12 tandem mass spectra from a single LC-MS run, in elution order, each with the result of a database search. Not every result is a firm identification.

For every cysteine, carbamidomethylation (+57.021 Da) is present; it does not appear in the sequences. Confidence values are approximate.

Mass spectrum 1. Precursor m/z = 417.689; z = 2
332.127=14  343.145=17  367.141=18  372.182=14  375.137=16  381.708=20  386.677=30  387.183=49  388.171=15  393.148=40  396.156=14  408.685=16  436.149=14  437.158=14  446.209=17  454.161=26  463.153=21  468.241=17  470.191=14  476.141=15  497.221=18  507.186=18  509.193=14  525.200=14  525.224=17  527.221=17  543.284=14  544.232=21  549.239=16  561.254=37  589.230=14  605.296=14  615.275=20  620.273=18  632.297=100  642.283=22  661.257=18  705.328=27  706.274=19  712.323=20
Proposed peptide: NDHSAYK [90%]
Explained peaks:
367.141	b3
408.685	prec-18^2
436.149	b4-18
454.161	b4
468.241	y4
507.186	b5-18
525.200	b5
605.296	y5

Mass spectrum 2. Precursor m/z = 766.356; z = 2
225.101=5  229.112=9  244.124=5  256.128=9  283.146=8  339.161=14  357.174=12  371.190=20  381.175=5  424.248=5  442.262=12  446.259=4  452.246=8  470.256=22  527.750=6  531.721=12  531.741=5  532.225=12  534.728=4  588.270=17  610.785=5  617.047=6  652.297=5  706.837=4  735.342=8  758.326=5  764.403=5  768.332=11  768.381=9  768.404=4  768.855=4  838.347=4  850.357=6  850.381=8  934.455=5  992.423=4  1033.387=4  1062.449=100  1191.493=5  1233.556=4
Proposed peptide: EVAGLPDDCAVTER [90%]
Explained peaks:
339.161	b4-18
357.174	b4
442.262	a5
452.246	b5-18
470.256	b5
531.721	y9^2
532.225	y9^2 isotope
588.270	y10^2
652.297	y12^2
735.342	y6
850.357	y7
1062.449	y9

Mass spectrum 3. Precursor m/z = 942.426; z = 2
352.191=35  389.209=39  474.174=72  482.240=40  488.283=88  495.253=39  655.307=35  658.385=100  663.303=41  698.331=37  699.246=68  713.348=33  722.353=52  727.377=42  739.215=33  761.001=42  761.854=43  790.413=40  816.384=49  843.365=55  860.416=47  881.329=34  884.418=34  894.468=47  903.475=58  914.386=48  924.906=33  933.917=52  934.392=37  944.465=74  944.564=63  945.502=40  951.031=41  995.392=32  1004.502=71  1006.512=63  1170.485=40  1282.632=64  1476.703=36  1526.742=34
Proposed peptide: GGCQAQDYTGGMGIVNGAK [90%]
Explained peaks:
389.209	y4
474.174	b5
488.283	y5
658.385	y7
699.246	b7-18
903.475	y10
933.917	prec-17^2
1004.502	y11
1282.632	y13

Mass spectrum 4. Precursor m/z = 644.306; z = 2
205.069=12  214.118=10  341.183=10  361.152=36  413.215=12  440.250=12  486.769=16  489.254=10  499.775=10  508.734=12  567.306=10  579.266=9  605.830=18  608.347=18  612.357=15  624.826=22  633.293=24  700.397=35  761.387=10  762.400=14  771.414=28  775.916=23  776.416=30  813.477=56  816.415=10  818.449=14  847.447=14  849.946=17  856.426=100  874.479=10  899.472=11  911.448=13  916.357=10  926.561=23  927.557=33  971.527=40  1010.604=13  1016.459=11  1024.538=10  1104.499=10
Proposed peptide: LASCPDSWVPR [90%]
Explained peaks:
508.734	y8^2
579.266	y10-17^2
856.426	y7
1016.459	b9

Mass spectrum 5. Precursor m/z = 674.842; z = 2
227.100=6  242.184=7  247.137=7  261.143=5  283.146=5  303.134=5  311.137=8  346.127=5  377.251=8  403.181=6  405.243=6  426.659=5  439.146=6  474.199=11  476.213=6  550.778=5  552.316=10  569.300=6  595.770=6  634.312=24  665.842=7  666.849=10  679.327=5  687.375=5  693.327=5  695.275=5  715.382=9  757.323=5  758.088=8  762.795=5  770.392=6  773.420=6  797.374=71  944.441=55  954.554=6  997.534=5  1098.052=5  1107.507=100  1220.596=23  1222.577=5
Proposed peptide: KIYFYWLCR [80%]; alternatively KIYFYWICR [15%]
Explained peaks, assuming the first:
242.184	b2
311.137	int. YF
377.251	a3
405.243	b3
474.199	int. YFY
552.316	b4
634.312	y4
665.842	prec-18^2
715.382	b5
797.374	y5
944.441	y6
1107.507	y7
1220.596	y8

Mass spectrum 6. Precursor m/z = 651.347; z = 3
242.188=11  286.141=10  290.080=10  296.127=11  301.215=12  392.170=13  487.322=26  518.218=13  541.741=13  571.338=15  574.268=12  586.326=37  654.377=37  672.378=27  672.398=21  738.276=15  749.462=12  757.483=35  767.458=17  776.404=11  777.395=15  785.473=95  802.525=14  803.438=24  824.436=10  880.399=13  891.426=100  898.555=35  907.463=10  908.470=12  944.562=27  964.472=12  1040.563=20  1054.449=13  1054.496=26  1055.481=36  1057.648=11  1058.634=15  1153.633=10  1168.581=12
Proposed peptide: KVETITIIYDCEGLGLK [90%]
Explained peaks:
242.188	y2-18
290.080	int. CE
487.322	y5
571.338	b5
654.377	b6-18
672.398	b6
757.483	a7
767.458	b7-18
776.404	y7
785.473	b7
891.426	y8
898.555	b8
1054.496	y9

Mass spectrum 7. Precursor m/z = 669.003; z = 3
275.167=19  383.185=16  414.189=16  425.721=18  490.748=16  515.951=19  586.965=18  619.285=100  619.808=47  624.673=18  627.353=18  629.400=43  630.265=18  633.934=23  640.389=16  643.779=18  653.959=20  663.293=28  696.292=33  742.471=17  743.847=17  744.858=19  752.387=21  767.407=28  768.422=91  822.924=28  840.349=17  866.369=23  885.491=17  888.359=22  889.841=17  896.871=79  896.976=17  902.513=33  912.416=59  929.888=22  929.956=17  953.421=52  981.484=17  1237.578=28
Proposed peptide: DKPLSGGLPDICESFLEK [90%]
Explained peaks:
490.748	b10^2
619.285	y10^2
752.387	y6
768.422	b8
912.416	y7
929.956	b17^2
1237.578	y10

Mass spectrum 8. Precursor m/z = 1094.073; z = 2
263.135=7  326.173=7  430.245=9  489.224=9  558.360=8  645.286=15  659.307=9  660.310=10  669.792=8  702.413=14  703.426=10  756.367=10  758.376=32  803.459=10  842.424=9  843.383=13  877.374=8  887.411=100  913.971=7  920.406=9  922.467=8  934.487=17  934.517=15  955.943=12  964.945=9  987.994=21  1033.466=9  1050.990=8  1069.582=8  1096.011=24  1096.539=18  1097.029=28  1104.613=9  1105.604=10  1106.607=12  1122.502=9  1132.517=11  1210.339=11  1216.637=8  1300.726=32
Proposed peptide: VIMGEEVEPVGLMTGSGVVGVK [90%]
Explained peaks:
558.360	y6
659.307	b6
702.413	y8
758.376	b7
803.459	y9
887.411	b8
913.971	y19-17^2
922.467	y19^2
934.517	y10
987.994	y20^2
1104.613	y12
1300.726	y14

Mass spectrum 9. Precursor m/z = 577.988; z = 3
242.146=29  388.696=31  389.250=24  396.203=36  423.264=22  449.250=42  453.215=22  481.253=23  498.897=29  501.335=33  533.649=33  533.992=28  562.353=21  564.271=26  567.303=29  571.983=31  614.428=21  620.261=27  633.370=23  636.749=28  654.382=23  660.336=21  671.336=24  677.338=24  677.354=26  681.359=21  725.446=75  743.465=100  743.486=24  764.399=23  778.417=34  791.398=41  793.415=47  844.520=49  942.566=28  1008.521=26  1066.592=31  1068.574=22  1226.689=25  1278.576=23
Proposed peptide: DPHTILNPTEIAGILK [90%]
Explained peaks:
242.146	int. IAG
396.203	b7^2
449.250	int. PHTI
501.335	y5
564.271	b5
571.983	prec-18^3
614.428	y6
671.336	b13-18^2
677.354	b6
725.446	y7-18
743.465	y7
791.398	b7
793.415	b15^2
844.520	y8

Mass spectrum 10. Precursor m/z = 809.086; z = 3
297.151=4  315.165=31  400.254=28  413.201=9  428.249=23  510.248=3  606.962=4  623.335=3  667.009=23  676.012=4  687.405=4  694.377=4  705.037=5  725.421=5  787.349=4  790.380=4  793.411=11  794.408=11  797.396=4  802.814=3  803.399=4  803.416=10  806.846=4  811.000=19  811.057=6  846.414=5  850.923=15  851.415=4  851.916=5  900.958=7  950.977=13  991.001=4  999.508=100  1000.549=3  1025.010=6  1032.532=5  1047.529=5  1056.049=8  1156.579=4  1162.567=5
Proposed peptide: LSNLPTVDPIAVCHELYNTIR [90%]
Explained peaks:
315.165	b3
400.254	a4
413.201	int. PTVD
428.249	b4
623.335	int. PTVDPI
725.421	b7
793.411	y13^2
803.416	prec-17^3
850.923	y14^2
950.977	y16^2
991.001	y17-17^2
999.508	y17^2
1047.529	y18-17^2
1056.049	y18^2
1156.579	y20^2

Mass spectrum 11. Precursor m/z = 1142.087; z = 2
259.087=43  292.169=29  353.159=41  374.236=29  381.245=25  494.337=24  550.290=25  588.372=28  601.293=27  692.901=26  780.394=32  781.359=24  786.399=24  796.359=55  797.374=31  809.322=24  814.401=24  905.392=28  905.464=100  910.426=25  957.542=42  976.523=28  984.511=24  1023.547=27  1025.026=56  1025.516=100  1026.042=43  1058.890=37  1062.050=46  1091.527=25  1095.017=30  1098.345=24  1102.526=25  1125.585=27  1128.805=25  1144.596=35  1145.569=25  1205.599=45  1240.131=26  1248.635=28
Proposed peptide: THNYGIGAAACVYFGIAASLVK [60%]; alternatively PPPPFGMMRGPPPPPRPPFGR selected as M+1 [5%]
Explained peaks, assuming the first:
353.159	b3
588.372	y6
796.359	b8-18
910.426	b18-18^2

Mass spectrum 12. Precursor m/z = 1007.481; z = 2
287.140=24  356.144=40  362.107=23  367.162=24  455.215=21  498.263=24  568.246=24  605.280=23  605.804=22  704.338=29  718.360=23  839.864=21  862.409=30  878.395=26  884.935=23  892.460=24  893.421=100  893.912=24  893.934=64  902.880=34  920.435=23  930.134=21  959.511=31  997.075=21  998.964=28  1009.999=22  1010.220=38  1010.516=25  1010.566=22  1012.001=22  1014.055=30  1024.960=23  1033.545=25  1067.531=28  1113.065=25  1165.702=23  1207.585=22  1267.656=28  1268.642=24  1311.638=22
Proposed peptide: DLPEEYLSSIYEEIEGK [90%]
Explained peaks:
356.144	int. PEE
455.215	b4
704.338	y6
893.421	y15^2
998.964	prec-17^2
1067.531	y9
1267.656	y11

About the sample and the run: Source species: Homo sapiens. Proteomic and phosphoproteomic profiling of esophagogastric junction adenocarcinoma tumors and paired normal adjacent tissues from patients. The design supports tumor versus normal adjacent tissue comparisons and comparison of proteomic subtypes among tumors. Recorded for this sample: material: esophagogastric junction tissue. The protease here was trypsin. What were the spectra measured on? autoflex.